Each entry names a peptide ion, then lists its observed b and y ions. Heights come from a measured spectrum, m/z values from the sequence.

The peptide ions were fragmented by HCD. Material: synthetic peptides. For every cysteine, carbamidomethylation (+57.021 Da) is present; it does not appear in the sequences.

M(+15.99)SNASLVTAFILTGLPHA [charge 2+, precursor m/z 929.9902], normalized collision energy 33
227.114 190 y_2
235.075 340 b_2
324.167 999 y_3
349.118 250 b_3
420.155 240 b_4
437.251 40 y_4
494.272 130 y_5
507.187 50 b_5
595.320 150 y_6
620.271 40 b_6
708.404 110 y_7
719.339 30 b_7
821.488 40 y_8
968.556 60 y_9
1039.594 50 y_10
1140.641 130 y_11
1239.710 80 y_12
1352.794 40 y_13
1439.826 50 y_14
1510.863 20 y_15

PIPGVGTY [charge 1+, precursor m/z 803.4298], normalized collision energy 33
182.081 30 y_1
211.144 50 b_2
283.129 30 y_2
340.150 30 y_3
365.218 30 b_4
439.219 20 y_4
464.287 30 b_5
496.240 20 y_5
521.308 20 b_6
593.293 999 y_6
706.377 20 y_7

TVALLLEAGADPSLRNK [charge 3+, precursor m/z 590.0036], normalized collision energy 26
201.123 240 b_2
272.160 130 b_3
357.716 50 y_6^2+
385.245 50 b_4
479.259 30 y_9^2+
498.329 20 b_5
514.778 60 y_10^2+
579.299 120 y_11^2+
635.841 240 y_12^2+
692.383 260 y_13^2+
714.426 230 y_6
748.925 170 y_14^2+
784.444 999 y_15^2+
829.453 30 y_7
833.978 10 y_16^2+
900.490 20 y_8
957.511 50 y_9
1028.548 50 y_10
1157.591 30 y_11

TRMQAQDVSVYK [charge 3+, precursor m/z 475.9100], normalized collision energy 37
147.113 440 y_1
258.156 420 b_2
259.131 90 b_4^2+
294.650 90 b_5^2+
310.176 999 y_2
389.197 440 b_3
409.245 160 y_3
496.277 559 y_4
517.255 899 b_4
519.267 30 y_9^2+
588.292 470 b_5
595.345 210 y_5
710.372 300 y_6
716.351 70 b_6
831.378 290 b_7
838.430 40 y_7
909.468 30 y_8

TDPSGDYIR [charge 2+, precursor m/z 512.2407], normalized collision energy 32
175.119 70 y_1
217.082 160 b_2
288.203 20 y_2
404.203 999 y_7^2+
451.266 80 y_3
461.717 20 y_8^2+
566.293 20 y_4
623.315 230 y_5
710.347 450 y_6
807.400 480 y_7

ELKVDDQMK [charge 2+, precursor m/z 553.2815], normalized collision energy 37
147.113 480 y_1
243.134 40 b_2
261.123 20 y_4^2+
278.153 340 y_2
371.229 20 b_3
406.212 190 y_3
432.218 320 y_7^2+
470.297 70 b_4
488.760 40 y_8^2+
521.239 340 y_4
585.324 30 b_5
636.266 689 y_5
735.334 999 y_6
828.410 30 b_7
863.429 370 y_7
959.450 20 b_8
976.513 10 y_8

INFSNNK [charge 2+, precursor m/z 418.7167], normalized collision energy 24
147.113 20 y_1
228.134 450 b_2
261.156 50 y_2
305.153 20 y_5^2+
362.175 20 y_6^2+
375.203 130 b_3
462.235 310 b_4
609.299 999 y_5
723.342 949 y_6

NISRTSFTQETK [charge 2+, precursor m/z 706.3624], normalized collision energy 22
147.113 310 y_1
228.134 130 b_2
248.160 999 y_2
377.203 160 y_3
582.786 110 b_10^2+
592.799 160 y_10^2+
633.310 190 b_11^2+
806.416 210 b_7
907.463 140 b_8
1035.522 190 b_9
1164.564 819 b_10
1184.591 130 y_10
1265.612 270 b_11

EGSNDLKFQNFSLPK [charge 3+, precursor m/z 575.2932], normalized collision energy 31
147.113 150 y_1
187.071 60 b_2
244.166 999 y_2
296.179 20 y_5^2+
357.250 110 y_3
417.229 10 y_7^2+
444.282 260 y_4
490.764 40 y_8^2+
510.243 10 b_9^2+
554.811 310 y_9^2+
591.350 220 y_5
611.353 250 y_10^2+
668.867 240 y_11^2+
705.393 330 y_6
725.888 100 y_12^2+
769.404 80 y_13^2+
797.915 100 y_14^2+
833.452 140 y_7
891.421 20 b_8
980.520 220 y_8
1108.615 40 y_9

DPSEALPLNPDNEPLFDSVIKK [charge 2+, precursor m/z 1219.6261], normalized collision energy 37
147.113 60 y_1
213.087 180 b_2
275.208 180 y_2
300.119 190 b_3
388.292 80 y_3
429.162 340 b_4
487.360 50 y_4
500.199 999 b_5
574.392 190 y_5
613.283 340 b_6
689.419 80 y_6
836.488 70 y_7
1046.625 340 y_9
1289.710 120 y_11
1501.790 220 y_13
1825.969 120 y_16

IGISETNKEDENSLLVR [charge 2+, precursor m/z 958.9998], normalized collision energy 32
171.113 121 b_2
175.119 394 y_1
274.187 151 y_2
284.197 121 b_3
371.229 61 b_4
387.271 182 y_3
500.271 61 b_5
500.355 61 y_4
587.388 121 y_5
601.319 30 b_6
601.822 91 y_10^2+
658.844 121 y_11^2+
701.430 333 y_6
709.368 212 y_12^2+
715.362 30 b_7
773.889 121 y_13^2+
817.405 575 y_14^2+
830.473 515 y_7
843.457 61 b_8
873.947 212 y_15^2+
902.458 575 y_16^2+
945.500 636 y_8
972.500 91 b_9
1074.543 999 y_9
1087.527 91 b_10
1202.638 484 y_10
1216.569 61 b_11
1316.680 575 y_11
1417.728 575 y_12
1530.728 61 b_14
1546.771 212 y_13
1633.803 242 y_14

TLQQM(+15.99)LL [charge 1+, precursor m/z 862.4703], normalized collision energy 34
215.139 630 b_2
245.186 493 y_2
343.198 917 b_3
392.221 712 y_3
471.256 999 b_4
520.280 301 y_4
618.292 739 b_5
648.339 110 y_5
731.376 96 b_6

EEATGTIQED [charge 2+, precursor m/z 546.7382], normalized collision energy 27
134.045 999 y_1
259.092 233 b_2
263.087 633 y_2
330.130 166 b_3
391.146 366 y_3
431.177 67 b_4
504.230 166 y_4
589.246 466 b_6
702.330 266 b_7
830.389 400 b_8